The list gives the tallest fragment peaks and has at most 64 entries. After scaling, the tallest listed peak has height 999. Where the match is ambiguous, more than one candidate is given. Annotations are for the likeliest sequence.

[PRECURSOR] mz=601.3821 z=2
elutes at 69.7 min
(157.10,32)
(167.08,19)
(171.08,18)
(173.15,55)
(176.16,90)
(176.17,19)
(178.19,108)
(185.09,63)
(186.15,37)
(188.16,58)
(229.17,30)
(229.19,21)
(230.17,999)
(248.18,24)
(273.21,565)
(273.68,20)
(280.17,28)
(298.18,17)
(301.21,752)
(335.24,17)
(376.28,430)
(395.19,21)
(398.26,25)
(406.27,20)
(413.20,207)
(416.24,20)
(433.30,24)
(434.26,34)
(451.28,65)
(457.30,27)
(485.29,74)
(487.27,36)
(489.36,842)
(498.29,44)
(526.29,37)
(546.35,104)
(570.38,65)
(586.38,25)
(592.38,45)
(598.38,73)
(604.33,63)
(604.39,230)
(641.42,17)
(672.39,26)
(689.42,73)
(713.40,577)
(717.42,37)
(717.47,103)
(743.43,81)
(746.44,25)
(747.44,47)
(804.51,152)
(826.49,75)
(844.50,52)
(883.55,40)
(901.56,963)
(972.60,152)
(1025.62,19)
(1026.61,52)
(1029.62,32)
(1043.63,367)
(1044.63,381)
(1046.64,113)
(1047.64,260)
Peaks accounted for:
376.28: y1
489.36: y2
604.39: y3
717.47: y4
804.51: y5
901.56: y6
451.28: y6++
301.21: b1
398.26: b2
485.29: b3
598.38: b4
713.40: b5
826.49: b6
586.38: y3-H2O
883.55: y6-H2O
273.21: a1
457.30: a3
570.38: a4
592.38: precursor-H2O++
157.10: int. PS-CO
167.08: int. PS-H2O
185.09: int. PS
280.17: int. PSL-H2O
298.18: int. PSL
413.20: int. PSLD
526.29: int. PSLDI
230.17: cleaved tag
Plausible peptides:
1) (tmt)-APSLDIK(tmt) [0.99]
PTMs: a TMT 6/10/11-plex tag on the N-terminus and a TMT 6/10/11-plex tag on K7; Chemical formula: C49[13C]8H98N10[15N]2O15; Precursor mass error: +1.1 ppm; Share of listed intensity explained: 72%; Bonds covered: 6 of 6; Protein: Neuroblast differentiation-associated protein AHNAK (AHNAK, Q09666); Organism: Homo sapiens; Measured neutral mass: 1200.750 Da; Order not shown by the fragments: none

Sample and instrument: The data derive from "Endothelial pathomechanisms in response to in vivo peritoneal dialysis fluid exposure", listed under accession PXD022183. The sample material stems from Homo sapiens. The sample was digested using trypsin. Fragmentation by HCD; spectra measured on Q Exactive.